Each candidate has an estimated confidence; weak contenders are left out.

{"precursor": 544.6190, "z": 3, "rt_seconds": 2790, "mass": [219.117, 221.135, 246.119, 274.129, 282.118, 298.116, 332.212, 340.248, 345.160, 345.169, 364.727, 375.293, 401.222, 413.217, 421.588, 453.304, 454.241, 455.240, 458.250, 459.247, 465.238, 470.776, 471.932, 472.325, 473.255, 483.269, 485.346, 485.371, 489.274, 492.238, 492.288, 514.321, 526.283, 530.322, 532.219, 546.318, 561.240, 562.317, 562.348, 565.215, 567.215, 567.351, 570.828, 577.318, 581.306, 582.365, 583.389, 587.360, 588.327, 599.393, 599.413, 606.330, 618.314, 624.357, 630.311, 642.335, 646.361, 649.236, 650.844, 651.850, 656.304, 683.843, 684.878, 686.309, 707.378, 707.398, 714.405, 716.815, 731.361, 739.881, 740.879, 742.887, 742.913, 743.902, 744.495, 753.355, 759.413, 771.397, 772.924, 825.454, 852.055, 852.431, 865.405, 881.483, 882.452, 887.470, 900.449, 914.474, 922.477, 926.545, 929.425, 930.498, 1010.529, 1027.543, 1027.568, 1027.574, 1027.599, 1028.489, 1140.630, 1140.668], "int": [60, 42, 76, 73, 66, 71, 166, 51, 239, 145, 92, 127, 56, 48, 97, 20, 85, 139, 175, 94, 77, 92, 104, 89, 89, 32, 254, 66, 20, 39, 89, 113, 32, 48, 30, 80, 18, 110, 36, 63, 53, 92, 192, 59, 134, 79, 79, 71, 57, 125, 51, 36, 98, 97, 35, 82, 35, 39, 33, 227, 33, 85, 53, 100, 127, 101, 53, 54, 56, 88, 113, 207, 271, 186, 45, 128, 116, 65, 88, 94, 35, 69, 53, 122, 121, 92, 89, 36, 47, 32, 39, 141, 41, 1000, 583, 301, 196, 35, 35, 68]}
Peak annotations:
m/z 485.346: y4
m/z 599.393: y5 +N
m/z 364.727: y6^2+ +E
m/z 930.498: y8 +SD
m/z 1027.543: y9 +P
m/z 1140.630: y10 +L
m/z 570.828: y10^2+
m/z 650.844: y11^2+ +C[+57.0215]
m/z 707.378: y12^2+ +L
m/z 742.887: y13^2+ +A
m/z 219.117: b2 +FA
m/z 492.238: b4 +LC[+57.0215]
m/z 582.365: y5-NH3
m/z 825.454: y7-H2O
m/z 1010.529: y9-NH3
m/z 562.317: y10-NH3^2+
m/z 642.335: y11-NH3^2+
m/z 771.397: b7-H2O
m/z 345.160: internal ALC[+57.0215]
m/z 458.250: internal ALC[+57.0215]L
ID: FALC[+57.0215]LPSDENPLKK, 99%
Monoisotopic mass: 1630.8389 Da
Error: -2.3 ppm
Explained intensity: 31%
Bond coverage: 9 of 13
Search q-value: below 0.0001
Measured neutral mass: 1630.835 Da
Residues whose order the peaks leave open: S7-D8, P11-K14

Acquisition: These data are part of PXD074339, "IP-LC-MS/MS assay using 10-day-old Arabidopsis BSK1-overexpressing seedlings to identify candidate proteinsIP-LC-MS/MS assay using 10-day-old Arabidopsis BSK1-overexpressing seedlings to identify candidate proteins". The sample was obtained from Arabidopsis thaliana. Seedling proteins extracted in sucrose/Tris buffer, anti-GFP magnetic bead immunoprecipitation, DTT reduction, iodoacetamide alkylation, trypsin digestion; Easy-nLC 1200 coupled to timsTOF Pro LC-MS/MS. Peptides were produced with trypsin as the protease. MS2 spectra: CID, acquired on timsTOF Pro.